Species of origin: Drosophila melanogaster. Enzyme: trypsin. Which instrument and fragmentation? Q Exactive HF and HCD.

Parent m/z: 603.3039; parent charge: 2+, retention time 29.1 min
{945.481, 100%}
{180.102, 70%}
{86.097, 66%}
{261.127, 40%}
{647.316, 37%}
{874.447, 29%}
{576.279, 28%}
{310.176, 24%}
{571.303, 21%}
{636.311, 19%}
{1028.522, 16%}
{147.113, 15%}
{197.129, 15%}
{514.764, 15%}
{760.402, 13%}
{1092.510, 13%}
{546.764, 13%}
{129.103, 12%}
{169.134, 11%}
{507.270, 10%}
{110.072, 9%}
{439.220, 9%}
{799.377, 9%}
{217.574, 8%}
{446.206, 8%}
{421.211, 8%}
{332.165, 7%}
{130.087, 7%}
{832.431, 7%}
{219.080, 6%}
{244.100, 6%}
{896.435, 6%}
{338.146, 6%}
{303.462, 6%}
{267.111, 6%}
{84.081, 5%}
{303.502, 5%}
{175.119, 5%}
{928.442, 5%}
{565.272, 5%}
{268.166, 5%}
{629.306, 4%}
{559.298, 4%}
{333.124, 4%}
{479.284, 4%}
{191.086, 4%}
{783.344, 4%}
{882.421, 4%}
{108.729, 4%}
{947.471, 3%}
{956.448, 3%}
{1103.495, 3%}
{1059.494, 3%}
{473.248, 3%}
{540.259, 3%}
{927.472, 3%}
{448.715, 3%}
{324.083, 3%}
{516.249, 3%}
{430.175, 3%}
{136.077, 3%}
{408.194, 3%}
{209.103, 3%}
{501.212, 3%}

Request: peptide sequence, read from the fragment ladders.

The precursor, m/z 603.3039 with charge state 2+, has neutral mass 1204.593 Da.

The y-ion series, read from the C-terminus, with a start of 19.018 (water plus a proton):
y1 147.113: +128.095 = K
y2 310.176: +163.063 = Y
y3 439.220: +129.044 = E
y4 576.279: +137.059 = H
y5 647.316: +71.037 = A
y6 760.402: +113.086 = L/I
y7 874.447: +114.045 = N
y8 945.481: +71.034 = A
y9 1092.510: +147.029 = M(+15.99)
MH+ - last y ion: 113.09 = L/I

With a proton (1.007) as the starting point, the b ladder from the N-terminus reads:
b2 261.127: +260.120 = a gap that fits L/I + M(+15.99), or P + Y (order open)
b3 332.165: +71.038 = A
b4 446.206: +114.041 = N
b5 559.298: +113.092 = L/I
b? 896.435: +337.137 = an unresolved gap
b? 1059.494: +163.059 = Y
From the last b ion up to MH+ less water: 128.10 = K

matched_peptide = IM(ox)ANIAHEYK; calculated_mass = 1204.591 Da. The mass differences alone cannot distinguish L from I.

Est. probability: 99%
Peak labels: 84.081 -> imm(K-NH3) | 86.097 -> imm(L/I) | 110.072 -> imm(H) | 129.103 -> y1-H2O | 130.087 -> y1-NH3 | 136.077 -> imm(Y) | 147.113 -> y1 | 191.086 -> M(ox)A-CO internal | 197.129 -> b2-CH4SO | 209.103 -> AH internal | 219.080 -> M(ox)A internal | 261.127 -> b2 | 267.111 -> HE internal | 268.166 -> b3-CH4SO | 310.176 -> y2 | 332.165 -> b3 | 333.124 -> M(ox)AN internal | 338.146 -> AHE internal | 421.211 -> y3-H2O | 430.175 -> HEY internal | 439.220 -> y3 | 446.206 -> b4 | 448.715 -> b8++ | 473.248 -> y8++ | 501.212 -> AHEY internal | 514.764 -> y9-CH4SO++ | 546.764 -> y9++ | 559.298 -> b5 | 571.303 -> parent-CH4SO++ | 576.279 -> y4 | 629.306 -> y5-H2O | 647.316 -> y5 | 760.402 -> y6 | 832.431 -> b8-CH4SO | 874.447 -> y7 | 896.435 -> b8 | 927.472 -> y8-H2O | 928.442 -> y8-NH3 | 945.481 -> y8 | 1028.522 -> y9-CH4SO | 1059.494 -> b9 | 1092.510 -> y9